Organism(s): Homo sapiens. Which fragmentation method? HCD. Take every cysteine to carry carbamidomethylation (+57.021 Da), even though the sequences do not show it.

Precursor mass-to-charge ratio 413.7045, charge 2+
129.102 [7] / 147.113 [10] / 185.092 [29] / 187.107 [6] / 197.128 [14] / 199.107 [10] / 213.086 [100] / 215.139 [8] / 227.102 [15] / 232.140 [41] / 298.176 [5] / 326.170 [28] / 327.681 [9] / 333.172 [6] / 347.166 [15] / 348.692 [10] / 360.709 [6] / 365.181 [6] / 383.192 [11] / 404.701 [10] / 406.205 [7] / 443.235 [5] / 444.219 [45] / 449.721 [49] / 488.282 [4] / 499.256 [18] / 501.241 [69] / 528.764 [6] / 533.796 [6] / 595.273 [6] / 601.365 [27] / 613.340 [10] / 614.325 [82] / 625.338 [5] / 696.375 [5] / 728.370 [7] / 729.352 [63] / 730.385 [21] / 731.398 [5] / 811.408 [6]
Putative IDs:
1. PDLGPN(deam)GR [secure]
PTMs: deamidation on N6
Elemental formula: C34H55N11O13
Explained intensity: 64%
Bond coverage: 6 of 7
Organism: Homo sapiens
Neutral mass: 825.394 Da
Peak assignments:
mz,ion
232.140,y2
347.166,y3
444.219,y4
501.241,y5
614.325,y6
729.352,y7
365.181,y7(2+)
213.086,b2
326.170,b3
383.192,b4
595.273,b6
185.092,a2
298.176,a3
404.701,precursor-H2O(2+)